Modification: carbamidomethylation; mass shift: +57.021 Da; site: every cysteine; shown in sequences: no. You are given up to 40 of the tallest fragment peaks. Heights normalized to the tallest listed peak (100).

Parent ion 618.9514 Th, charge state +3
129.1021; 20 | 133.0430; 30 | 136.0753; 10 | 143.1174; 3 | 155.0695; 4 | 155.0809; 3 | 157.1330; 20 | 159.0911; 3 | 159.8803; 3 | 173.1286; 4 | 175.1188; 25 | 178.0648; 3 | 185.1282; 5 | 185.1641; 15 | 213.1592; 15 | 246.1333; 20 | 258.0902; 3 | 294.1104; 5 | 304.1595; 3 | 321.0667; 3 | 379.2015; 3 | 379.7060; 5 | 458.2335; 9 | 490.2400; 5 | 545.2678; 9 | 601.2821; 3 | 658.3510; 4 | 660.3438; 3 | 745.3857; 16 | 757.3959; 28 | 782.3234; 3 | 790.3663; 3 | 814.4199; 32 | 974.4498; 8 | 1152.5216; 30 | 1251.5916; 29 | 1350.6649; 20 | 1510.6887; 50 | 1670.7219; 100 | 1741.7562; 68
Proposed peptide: not identified
Measured neutral mass: 1853.832 Da

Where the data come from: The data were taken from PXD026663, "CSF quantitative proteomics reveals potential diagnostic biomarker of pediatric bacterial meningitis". Sample: Homo sapiens. Experimental condition: material: cerebrospinal fluid. Proteins were proteolysed with trypsin. Mass spectrometer: Q Exactive. Charge deconvolution was applied to those fragments whose charge was readable.